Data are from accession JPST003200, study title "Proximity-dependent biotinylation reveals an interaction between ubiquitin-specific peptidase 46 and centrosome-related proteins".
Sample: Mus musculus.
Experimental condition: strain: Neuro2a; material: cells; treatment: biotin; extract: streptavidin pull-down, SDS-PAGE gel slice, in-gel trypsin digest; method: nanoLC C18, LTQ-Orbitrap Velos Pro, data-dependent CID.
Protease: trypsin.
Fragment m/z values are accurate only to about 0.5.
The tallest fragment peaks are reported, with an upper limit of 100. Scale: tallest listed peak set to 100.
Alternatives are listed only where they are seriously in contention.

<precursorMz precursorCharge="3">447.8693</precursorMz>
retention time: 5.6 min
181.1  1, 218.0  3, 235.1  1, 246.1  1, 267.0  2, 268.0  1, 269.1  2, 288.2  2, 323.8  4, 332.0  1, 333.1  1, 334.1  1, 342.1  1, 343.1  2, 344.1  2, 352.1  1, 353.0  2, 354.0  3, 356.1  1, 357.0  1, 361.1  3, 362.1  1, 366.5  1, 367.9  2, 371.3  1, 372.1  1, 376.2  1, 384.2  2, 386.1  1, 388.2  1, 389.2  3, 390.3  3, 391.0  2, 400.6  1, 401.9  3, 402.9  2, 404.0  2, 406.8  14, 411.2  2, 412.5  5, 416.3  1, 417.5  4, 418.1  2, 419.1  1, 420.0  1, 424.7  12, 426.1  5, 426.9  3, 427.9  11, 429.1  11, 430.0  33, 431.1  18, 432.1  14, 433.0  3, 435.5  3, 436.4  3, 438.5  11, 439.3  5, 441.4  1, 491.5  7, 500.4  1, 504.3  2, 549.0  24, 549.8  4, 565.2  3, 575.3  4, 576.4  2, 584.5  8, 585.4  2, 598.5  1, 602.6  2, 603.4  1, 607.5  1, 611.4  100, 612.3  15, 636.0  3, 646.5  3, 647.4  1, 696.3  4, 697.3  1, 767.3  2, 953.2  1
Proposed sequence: C[Propionamide]ADFGMAADKNK
Confidence: 0.90
Chemical formula: C55H88N16O19S2; Matched intensity: 17%; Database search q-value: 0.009; Organism: Mus musculus; Precursor neutral mass: 1340.586 Da; Order taken from the database: F4-G5, D9-K12
Peak annotations: {"a2": 218.0, "y6++": 323.8, "b3-H2O": 343.1, "b3": 361.1, "y9++": 491.5, "y4": 504.3, "y10++": 549.0, "b5": 565.2, "y5": 575.3, "y5 isotope": 576.4, "y11++": 584.5, "y6": 646.5, "y6 isotope": 647.4, "b6": 696.3, "b6 isotope": 697.3}